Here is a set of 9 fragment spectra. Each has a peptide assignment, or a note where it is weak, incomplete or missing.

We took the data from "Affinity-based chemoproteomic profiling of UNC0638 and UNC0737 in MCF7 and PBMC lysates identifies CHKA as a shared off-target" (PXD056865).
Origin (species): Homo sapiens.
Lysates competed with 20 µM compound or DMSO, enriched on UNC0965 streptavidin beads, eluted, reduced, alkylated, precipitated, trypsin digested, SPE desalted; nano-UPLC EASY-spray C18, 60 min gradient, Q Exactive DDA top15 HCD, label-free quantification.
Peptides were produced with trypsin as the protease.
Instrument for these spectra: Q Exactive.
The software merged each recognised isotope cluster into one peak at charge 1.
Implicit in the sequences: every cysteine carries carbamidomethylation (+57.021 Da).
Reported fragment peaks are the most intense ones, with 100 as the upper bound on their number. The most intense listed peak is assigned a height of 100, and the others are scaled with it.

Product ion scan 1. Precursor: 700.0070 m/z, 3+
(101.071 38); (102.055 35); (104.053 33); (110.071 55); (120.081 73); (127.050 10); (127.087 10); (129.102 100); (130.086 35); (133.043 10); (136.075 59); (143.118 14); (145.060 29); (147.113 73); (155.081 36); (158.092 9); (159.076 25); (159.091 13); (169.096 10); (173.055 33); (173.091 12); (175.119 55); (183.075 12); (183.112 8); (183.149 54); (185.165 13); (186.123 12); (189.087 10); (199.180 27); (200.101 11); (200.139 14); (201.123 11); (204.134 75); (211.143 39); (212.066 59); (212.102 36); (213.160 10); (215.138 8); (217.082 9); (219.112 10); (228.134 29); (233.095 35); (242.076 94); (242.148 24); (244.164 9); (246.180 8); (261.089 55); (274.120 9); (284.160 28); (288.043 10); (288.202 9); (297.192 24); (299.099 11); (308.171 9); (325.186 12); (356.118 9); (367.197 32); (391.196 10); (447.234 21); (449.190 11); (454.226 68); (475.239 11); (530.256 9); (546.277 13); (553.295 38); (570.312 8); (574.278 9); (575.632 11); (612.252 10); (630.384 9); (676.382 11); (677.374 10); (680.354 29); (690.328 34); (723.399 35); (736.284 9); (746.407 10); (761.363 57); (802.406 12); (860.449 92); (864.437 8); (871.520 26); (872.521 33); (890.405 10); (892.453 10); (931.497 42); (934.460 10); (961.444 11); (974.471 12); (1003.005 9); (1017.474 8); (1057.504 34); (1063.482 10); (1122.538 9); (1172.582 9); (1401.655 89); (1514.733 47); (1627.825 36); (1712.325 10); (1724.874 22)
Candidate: GDSGGPLLCN[Ammonia-loss]NVAHGIVSYGK (35%); alternatively GDSGGPLLCNN[Ammonia-loss]VAHGIVSYGK (35%)
Fragment annotation under the best match: 129.10 y1-H2O | 242.08 b3-H2O | 860.45 y8 | 1401.66 y13 | 204.13 y2 | 147.11 y1 | 454.23 y4 | 136.08 imm Y | 110.07 imm H | 1514.73 y14 | 931.50 y9 | 553.30 y5 | 212.10 int(GGP) | 1627.83 y15 | 723.40 y7 | 130.09 y1-NH3 | 173.06 b2 | 367.20 y3 | 145.06 a2 | 1724.87 y16 | 325.19 int(GGPL) | 186.12 y2-H2O | 299.10 b4-H2O | 133.04 imm C(cam) | 308.17 int(VAH) | 356.12 b5-H2O

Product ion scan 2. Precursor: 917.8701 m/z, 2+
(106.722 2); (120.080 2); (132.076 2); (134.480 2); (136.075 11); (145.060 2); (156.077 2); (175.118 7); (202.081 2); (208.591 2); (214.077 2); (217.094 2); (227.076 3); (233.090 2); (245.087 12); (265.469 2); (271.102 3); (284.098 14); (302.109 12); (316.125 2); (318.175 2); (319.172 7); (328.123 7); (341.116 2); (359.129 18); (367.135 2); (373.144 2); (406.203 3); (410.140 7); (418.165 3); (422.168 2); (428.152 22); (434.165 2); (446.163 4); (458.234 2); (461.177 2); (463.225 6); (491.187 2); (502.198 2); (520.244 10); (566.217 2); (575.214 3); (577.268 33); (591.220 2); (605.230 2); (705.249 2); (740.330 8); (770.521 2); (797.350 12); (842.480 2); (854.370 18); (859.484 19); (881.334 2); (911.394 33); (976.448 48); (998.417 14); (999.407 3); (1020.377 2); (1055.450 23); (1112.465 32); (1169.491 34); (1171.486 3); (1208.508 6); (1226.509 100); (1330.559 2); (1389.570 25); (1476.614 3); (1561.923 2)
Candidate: [Carbamyl]-GGSGGSYGGGGSGGGYGGGSGSR (75%)
Fragment annotation: 1226.51 y16 | 1169.49 y15 | 911.39 y11 | 577.27 y7 | 1112.47 y14 | 1389.57 y17 | 1055.45 y13 | 428.15 b6-H2O | 359.13 b5 | 854.37 y10 | 284.10 b4-H2O | 998.42 y12 | 797.35 y9 | 245.09 b3 | 302.11 b4 | 136.08 imm Y | 520.24 y6 | 740.33 y8 | 319.17 y3 | 175.12 y1 | 463.23 y5 | 1208.51 y16-H2O | 446.16 b6 | 1476.61 y18 | 227.08 b3-H2O | 418.17 a6 | 406.20 y4 | 1020.38 b14-H2O | 145.06 int(GS) | 341.12 b5-H2O | 591.22 b7-H2O | 217.09 a3 | 705.25 b9-H2O | 202.08 int(GSG)

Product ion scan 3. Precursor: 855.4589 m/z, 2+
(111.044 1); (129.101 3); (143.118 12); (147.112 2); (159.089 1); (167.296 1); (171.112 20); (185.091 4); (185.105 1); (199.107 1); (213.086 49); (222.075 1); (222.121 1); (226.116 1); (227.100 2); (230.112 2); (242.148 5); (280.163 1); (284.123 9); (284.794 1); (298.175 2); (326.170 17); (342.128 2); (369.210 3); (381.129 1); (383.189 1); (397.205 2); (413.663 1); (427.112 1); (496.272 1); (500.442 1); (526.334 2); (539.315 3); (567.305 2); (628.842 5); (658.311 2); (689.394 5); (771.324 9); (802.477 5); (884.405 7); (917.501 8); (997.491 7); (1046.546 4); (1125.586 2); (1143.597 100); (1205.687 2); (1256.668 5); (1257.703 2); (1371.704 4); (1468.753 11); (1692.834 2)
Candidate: GLAPDLPEDLYH[Oxidation]LIK (70%)
Fragment annotation: 1143.60 y9 | 213.09 int(PD) | 171.11 b2 | 326.17 int(PDL) | 143.12 a2 | 1468.75 y12 | 284.12 int(APD) | 771.32 int(PEDLYH[Oxidation]) | 917.50 y7 | 242.15 b3 | 802.48 y6 | 628.84 y10 2+ | 1256.67 y10 | 689.39 y5 | 1046.55 y8 | 1371.70 y11 | 185.09 int(PD-CO) | 539.32 a6 | 129.10 y1-H2O | 526.33 y4 | 342.13 int(PED) | 1125.59 y9-H2O | 147.11 y1 | 397.21 int(LAPD) | 227.10 int(PE) | 567.31 b6 | 199.11 int(PE-CO)

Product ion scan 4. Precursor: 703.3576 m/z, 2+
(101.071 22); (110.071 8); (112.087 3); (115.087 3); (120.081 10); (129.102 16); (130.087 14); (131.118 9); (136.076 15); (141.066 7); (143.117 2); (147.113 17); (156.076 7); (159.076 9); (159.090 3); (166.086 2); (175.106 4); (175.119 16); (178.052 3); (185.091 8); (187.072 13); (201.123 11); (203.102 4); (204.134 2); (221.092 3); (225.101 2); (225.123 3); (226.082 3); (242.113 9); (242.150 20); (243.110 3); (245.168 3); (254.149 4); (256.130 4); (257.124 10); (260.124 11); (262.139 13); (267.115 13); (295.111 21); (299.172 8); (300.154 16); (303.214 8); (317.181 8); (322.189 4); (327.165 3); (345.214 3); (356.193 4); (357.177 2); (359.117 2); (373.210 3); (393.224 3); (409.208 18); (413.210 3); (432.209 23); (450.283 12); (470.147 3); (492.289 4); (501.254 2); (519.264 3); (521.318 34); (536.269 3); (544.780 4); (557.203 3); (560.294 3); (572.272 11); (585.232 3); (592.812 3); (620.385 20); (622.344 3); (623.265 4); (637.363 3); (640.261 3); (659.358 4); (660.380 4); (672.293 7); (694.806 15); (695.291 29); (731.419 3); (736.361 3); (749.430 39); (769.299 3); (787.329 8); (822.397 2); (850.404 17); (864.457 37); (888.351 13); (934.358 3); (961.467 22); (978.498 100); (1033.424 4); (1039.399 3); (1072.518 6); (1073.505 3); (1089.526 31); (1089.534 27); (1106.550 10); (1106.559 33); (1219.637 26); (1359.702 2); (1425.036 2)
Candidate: ADLQNDEVAFRK (99%)
PTMs: none | Species: Homo sapiens
Fragment annotation: 978.50 y8 | 749.43 y6 | 864.46 y7 | 521.32 y4 | 1106.56 y9 | 1089.53 y9-NH3 | 1219.64 y10 | 961.47 y8-NH3 | 101.07 imm Q | 620.39 y5 | 242.15 int(LQ) | 147.11 y1 | 300.15 b3 | 129.10 y1-H2O | 130.09 y1-NH3 | 187.07 b2 | 450.28 y3 | 120.08 imm F | 159.08 a2 | 303.21 y2 | 544.78 y9-H2O 2+ | 356.19 int(LQN) | 640.26 b6-NH3 | 243.11 int(QN) | 769.30 b7-NH3 | 731.42 y6-H2O | 112.09 imm R-NH3 | 359.12 int(NDE) | 357.18 int(DLQ)

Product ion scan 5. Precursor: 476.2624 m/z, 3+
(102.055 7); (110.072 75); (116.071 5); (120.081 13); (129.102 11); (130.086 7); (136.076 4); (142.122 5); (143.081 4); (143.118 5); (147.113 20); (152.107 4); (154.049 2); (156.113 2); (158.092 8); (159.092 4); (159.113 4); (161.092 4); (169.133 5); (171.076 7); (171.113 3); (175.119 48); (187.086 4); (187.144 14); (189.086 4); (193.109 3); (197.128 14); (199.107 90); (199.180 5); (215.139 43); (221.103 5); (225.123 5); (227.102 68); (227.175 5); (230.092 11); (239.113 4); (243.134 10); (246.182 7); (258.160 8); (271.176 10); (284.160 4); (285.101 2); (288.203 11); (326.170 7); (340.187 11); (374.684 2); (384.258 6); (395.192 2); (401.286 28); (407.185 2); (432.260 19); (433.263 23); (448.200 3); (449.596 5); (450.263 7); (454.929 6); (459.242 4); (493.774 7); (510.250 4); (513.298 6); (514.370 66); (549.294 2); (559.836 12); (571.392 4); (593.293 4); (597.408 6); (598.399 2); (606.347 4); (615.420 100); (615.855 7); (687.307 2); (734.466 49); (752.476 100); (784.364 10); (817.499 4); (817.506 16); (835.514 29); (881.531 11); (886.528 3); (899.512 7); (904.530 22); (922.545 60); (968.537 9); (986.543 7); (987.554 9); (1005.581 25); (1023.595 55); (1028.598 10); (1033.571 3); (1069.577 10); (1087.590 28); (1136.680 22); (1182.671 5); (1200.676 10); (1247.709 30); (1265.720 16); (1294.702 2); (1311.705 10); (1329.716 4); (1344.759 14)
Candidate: PELTSM[Oxidation]HTLLLR (99%)
PTMs: oxidation on M6 | Species: Homo sapiens
Fragment annotation: 615.42 y5 | 752.48 y6 | 199.11 a2 | 110.07 imm H | 227.10 b2 | 514.37 y4 | 922.55 y8-CH4SO | 1023.60 y9-CH4SO | 734.47 y6-H2O | 175.12 y1 | 215.14 int(LT) | 835.51 y7-CH4SO | 401.29 y3 | 1087.59 y9 | 1136.68 y10-CH4SO | 1265.72 y11-CH4SO | 197.13 int(LT-H2O) | 187.14 int(LT-CO) | 340.19 b3 | 288.20 y2 | 271.18 y2-NH3 | 1311.71 y11-H2O | 243.13 int(EL) | 1069.58 y9-H2O | 1200.68 y10 | 968.54 y8-H2O | 158.09 y1-NH3 | 899.51 y7 | 171.08 int(TS-H2O) | 102.06 imm E | 986.54 y8 | 450.26 y7 2+ | 493.77 y8 2+ | 454.93 precursor-CH4SO 3+ | 384.26 y3-NH3 | 597.41 y5-H2O | 1182.67 y10-H2O | 227.18 int(LL) | 221.10 int(HT-H2O) | 225.12 int(EL-H2O) | 199.18 int(LL-CO) | 1329.72 y11 | 189.09 int(TS) | 510.25 b5-H2O | 161.09 int(TS-CO) | 239.11 int(HT) | 448.20 b8-H2O 2+ | 285.10 int(M[Oxidation]H)

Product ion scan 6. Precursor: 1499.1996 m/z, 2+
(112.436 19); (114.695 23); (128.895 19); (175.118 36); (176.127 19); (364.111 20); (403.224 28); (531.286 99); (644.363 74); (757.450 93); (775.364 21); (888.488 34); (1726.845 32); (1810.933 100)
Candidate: SISSM[Oxidation]SENGYDPQQNLNDLMLLQLDR (90%)
PTMs: oxidation on M5 | Species: Homo sapiens
Fragment annotation: 1810.93 y15 | 531.29 y4 | 757.45 y6 | 644.36 y5 | 175.12 y1 | 888.49 y7 | 403.22 y3 | 364.11 int(M[Oxidation]SE)

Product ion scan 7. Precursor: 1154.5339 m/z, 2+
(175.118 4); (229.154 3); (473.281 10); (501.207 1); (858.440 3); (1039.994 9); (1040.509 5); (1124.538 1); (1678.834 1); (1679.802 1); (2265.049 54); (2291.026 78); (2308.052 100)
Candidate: [Carbamyl]-ADRDESSPYAAMLAAQDVAQR (40%)
Fragment annotation: 2308.05 precursor | 473.28 y4 | 1039.99 y19 2+ | 175.12 y1 | 858.44 y8 | 501.21 b4 | 1678.83 y16

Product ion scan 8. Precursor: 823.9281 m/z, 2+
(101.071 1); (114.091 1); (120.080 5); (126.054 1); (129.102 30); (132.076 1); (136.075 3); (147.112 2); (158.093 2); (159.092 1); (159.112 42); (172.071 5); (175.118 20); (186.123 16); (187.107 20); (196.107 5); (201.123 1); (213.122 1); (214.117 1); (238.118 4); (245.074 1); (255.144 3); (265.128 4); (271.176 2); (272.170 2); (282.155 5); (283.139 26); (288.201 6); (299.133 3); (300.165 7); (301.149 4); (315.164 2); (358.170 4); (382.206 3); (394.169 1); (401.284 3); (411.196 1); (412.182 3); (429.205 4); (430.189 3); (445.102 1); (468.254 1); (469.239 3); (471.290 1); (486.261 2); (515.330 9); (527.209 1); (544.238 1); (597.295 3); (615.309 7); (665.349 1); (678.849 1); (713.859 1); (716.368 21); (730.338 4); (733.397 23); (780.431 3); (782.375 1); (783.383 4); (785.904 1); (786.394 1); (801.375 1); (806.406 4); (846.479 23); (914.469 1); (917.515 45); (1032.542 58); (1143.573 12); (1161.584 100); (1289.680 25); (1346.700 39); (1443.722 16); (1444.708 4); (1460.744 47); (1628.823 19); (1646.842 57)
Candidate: SVNGKEDAIW[Dioxidation]NLLR (90%)
PTMs: dioxidation on W10 | Species: Homo sapiens
Fragment annotation: 1161.58 y9 | 1032.54 y8 | 1646.84 precursor | 1460.74 y12 | 917.52 y7 | 159.11 a2 | 1346.70 y11 | 283.14 b3-H2O | 1289.68 y10 | 846.48 y6 | 733.40 y5 | 716.37 y5-NH3 | 175.12 y1 | 187.11 b2 | 186.12 int(GK) | 1443.72 y12-NH3 | 1143.57 y9-H2O | 515.33 y4 | 615.31 b6 | 300.17 int(NGK) | 288.20 y2 | 172.07 int(NG) | 301.15 b3 | 730.34 b7 | 429.21 int(NGKE) | 358.17 b4 | 469.24 b5-NH3 | 401.28 y3 | 597.30 b6-H2O | 430.19 int(GKED) | 315.16 int(GKE) | 486.26 b5 | 158.09 y1-NH3 | 271.18 y2-NH3 | 468.25 b5-H2O | 665.35 y11-NH3 2+ | 214.12 int(VN) | 159.09 imm W | 801.38 b8 | 245.07 int(ED)

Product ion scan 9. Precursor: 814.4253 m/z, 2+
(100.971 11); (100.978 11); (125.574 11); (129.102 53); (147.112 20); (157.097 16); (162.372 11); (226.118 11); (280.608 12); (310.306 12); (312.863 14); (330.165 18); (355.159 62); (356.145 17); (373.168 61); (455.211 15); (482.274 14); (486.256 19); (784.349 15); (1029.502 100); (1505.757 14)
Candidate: [Carbamyl]-LSELLPEEVEAEVK (40%)
Fragment annotation: 1029.50 y9 | 355.16 b3-H2O | 373.17 b3 | 129.10 a1 | 147.11 y1 | 486.26 b4 | 330.17 int(SEL) | 356.15 int(PEE) | 157.10 b1 | 455.21 int(PEEV) | 226.12 b2-H2O